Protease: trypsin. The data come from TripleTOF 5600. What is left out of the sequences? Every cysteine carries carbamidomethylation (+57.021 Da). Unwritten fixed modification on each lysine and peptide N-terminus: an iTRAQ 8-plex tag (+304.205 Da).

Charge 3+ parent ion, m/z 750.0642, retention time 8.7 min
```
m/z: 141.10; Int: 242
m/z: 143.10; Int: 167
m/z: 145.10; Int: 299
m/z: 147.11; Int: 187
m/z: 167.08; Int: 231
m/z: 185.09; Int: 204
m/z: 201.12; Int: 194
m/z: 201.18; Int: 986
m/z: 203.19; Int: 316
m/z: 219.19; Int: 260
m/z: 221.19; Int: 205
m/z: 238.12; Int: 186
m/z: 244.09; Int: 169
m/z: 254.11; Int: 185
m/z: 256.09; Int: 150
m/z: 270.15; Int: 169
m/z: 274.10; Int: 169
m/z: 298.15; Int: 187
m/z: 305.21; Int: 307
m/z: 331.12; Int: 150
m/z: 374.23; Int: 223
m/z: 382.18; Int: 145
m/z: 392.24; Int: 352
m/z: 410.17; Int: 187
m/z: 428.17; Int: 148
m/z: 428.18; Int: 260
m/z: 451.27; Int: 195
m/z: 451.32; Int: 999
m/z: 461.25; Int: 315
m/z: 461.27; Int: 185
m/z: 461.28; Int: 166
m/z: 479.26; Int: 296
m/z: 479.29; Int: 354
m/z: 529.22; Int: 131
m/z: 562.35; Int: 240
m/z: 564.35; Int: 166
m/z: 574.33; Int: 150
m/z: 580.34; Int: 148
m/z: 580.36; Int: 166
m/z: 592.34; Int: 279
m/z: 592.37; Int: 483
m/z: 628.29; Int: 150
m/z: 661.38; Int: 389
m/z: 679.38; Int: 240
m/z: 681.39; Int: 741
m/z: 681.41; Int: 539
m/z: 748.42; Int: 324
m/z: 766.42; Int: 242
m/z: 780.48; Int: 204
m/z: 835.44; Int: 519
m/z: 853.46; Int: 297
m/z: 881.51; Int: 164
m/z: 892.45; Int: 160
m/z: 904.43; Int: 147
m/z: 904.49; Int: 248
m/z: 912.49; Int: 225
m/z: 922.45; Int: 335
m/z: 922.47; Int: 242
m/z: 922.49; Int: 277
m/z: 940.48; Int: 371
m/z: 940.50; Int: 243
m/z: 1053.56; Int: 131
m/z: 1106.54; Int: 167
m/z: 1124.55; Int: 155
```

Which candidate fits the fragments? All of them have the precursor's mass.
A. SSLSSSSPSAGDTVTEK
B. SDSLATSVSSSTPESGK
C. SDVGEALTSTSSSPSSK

Candidate A.

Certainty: 0.99
Ions assigned:
256.09: int(GDT-H2O)
274.10: int(GDT)
392.24: b1
451.32: y1
461.27: b2-H2O
529.22: int(PSAGDT)
562.35: y2-H2O
564.35: a3
580.36: y2
592.37: b3
661.38: b4-H2O
679.38: b4
681.41: y3
748.42: b5-H2O
766.42: b5
780.48: y4
835.44: b6-H2O
853.46: b6
881.51: y5
912.49: a7
922.47: b7-H2O
940.48: b7
1053.56: y7
1106.54: b9-H2O
1124.55: b9